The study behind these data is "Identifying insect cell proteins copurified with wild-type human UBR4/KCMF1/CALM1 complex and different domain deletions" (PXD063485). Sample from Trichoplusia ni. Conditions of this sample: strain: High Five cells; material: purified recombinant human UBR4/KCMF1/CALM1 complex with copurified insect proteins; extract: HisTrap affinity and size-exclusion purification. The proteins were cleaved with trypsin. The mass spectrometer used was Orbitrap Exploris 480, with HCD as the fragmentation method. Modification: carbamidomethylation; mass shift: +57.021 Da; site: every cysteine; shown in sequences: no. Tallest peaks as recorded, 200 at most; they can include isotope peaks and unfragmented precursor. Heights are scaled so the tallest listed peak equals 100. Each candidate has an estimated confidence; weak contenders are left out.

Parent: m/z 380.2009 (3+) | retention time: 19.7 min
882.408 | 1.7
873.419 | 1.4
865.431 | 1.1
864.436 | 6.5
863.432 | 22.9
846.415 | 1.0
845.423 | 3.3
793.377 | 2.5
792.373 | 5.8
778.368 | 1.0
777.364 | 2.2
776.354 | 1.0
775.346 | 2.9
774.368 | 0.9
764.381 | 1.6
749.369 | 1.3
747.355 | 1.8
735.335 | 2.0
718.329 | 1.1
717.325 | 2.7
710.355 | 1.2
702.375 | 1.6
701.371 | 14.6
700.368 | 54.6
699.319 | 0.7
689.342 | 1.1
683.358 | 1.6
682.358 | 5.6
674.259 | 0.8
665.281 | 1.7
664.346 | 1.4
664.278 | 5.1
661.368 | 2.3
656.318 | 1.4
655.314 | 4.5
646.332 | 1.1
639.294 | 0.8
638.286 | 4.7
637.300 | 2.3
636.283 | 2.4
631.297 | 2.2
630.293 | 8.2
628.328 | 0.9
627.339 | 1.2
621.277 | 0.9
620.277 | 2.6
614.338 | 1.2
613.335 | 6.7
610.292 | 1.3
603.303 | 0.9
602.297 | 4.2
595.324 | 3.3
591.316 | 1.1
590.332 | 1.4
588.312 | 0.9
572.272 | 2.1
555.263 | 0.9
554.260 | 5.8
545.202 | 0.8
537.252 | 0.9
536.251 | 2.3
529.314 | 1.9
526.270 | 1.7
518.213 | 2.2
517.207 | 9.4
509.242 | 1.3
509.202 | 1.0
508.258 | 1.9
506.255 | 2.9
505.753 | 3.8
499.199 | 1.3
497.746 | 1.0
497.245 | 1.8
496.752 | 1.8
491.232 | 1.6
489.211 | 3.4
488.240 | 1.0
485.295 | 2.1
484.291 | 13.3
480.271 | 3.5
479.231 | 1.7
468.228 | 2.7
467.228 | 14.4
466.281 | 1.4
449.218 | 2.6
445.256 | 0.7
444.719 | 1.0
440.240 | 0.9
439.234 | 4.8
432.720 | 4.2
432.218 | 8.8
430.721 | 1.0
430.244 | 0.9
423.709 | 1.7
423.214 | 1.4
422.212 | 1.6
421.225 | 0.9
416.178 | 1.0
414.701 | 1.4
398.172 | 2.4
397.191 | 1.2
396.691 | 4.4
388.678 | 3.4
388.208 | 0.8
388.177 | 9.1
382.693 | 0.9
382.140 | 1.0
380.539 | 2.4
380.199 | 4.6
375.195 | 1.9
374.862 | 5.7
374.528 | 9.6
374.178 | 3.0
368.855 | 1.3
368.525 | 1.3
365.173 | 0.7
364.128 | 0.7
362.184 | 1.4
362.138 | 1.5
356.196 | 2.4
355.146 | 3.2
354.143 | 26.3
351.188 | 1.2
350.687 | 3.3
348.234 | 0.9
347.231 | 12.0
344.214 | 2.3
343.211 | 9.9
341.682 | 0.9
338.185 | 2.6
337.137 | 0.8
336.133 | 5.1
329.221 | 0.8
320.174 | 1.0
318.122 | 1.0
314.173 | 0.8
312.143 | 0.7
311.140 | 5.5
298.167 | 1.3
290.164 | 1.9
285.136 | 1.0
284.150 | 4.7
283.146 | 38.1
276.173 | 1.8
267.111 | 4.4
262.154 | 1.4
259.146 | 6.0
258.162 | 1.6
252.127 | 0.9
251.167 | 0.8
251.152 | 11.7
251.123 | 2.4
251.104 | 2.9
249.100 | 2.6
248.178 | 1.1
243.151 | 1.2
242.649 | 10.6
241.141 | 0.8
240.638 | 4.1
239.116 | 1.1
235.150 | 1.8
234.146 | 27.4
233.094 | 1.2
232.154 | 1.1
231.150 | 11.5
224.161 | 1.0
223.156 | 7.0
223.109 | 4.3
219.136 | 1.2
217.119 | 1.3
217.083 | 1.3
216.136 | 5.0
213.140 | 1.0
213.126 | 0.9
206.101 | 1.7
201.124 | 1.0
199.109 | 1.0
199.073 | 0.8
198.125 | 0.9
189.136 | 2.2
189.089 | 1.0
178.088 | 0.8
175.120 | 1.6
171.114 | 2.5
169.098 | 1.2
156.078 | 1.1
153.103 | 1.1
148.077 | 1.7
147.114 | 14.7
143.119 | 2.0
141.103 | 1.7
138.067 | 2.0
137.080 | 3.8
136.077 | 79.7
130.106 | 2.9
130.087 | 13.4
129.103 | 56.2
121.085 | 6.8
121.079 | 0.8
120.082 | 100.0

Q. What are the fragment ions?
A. 147.114 [y1 +K] | 234.146 [y2 +S] | 347.231 [y3 +I] | 484.291 [y4 +H] | 242.649 [y4++] | 613.335 [y5 +E] | 700.368 [y6 +S] | 350.687 [y6++] | 863.432 [y7 +Y] | 432.218 [y7++] | 505.753 [y8++ +F] | 276.173 [b2 +KF] | 439.234 [b3 +Y] | 526.270 [b4 +S] | 655.314 [b5 +E] | 792.373 [b6 +H] | 396.691 [b6++] | 496.752 [b8++ +IS] | 129.103 [y1-H2O] | 130.087 [y1-NH3] | 216.136 [y2-H2O] | 217.119 [y2-NH3] | 329.221 [y3-H2O] | 466.281 [y4-H2O] | 595.324 [y5-H2O] | 298.167 [y5-H2O++] | 682.358 [y6-H2O] | 341.682 [y6-H2O++] | 845.423 [y7-H2O] | 423.709 [y7-NH3++] | 497.245 [y8-NH3++] | 258.162 [b2-H2O] | 259.146 [b2-NH3] | 421.225 [b3-H2O] | 422.212 [b3-NH3] | 508.258 [b4-H2O] | 509.242 [b4-NH3] | 637.300 [b5-H2O] | 638.286 [b5-NH3] | 774.368 [b6-H2O] | 775.346 [b6-NH3] | 388.177 [b6-NH3++] | 444.719 [b7-NH3++] | 488.240 [b8-NH3++] | 248.178 [a2] | 764.381 [a6] | 374.528 [p-NH3+++] | 189.089 [SE-CO internal] | 199.073 [SE-H2O internal] | 201.124 [IS internal] | 217.083 [SE internal] | 223.109 [YS-CO internal] | 223.156 [HI-CO internal] | 233.094 [YS-H2O internal] | 239.116 [EH-CO internal] | 249.100 [EH-H2O internal] | 251.104 [YS internal] | 251.152 [HI internal] | 267.111 [EH internal] | 283.146 [FY-CO internal] | 311.140 [FY internal] | 320.174 [HIS-H2O internal] | 336.133 [SEH-H2O internal] | 338.185 [HIS internal] | 354.143 [SEH internal] | 398.172 [FYS internal] | 467.228 [SEHI internal] | 517.207 [YSEH internal] | 120.082 [imm(F)] | 136.077 [imm(Y)] | 121.085 [imm(F) iso1] | 130.106 [y1-H2O iso1] | 137.080 [imm(Y) iso1] | 224.161 [HI-CO internal iso1] | 235.150 [y2 iso1] | 243.151 [y4++ iso1] | 284.150 [FY-CO internal iso1] | 312.143 [FY internal iso1] | 337.137 [SEH-H2O internal iso1] | 348.234 [y3 iso1] | 351.188 [y6++ iso1] | 355.146 [SEH internal iso1] | 374.862 [p-NH3+++ iso1] | 375.195 [p-NH3+++ iso2] | 388.678 [b6-NH3++ iso1] | 397.191 [b6++ iso1] | 432.720 [y7++ iso1] | 440.240 [b3 iso1] | 468.228 [SEHI internal iso1] | 485.295 [y4 iso1] | 497.746 [y8-NH3++ iso1] | 506.255 [y8++ iso1] | 518.213 [YSEH internal iso1] | 614.338 [y5 iso1] | 639.294 [b5-NH3 iso1] | 656.318 [b5 iso1] | 683.358 [y6-H2O iso1] | 701.371 [y6 iso1] | 702.375 [y6 iso2] | 776.354 [b6-NH3 iso1] | 793.377 [b6 iso1] | 864.436 [y7 iso1]

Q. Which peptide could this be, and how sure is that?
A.
  KFYSEHISK [confident, 99%]

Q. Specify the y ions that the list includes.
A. y1, y2, y3, y4, y5, y6, y7 and y8.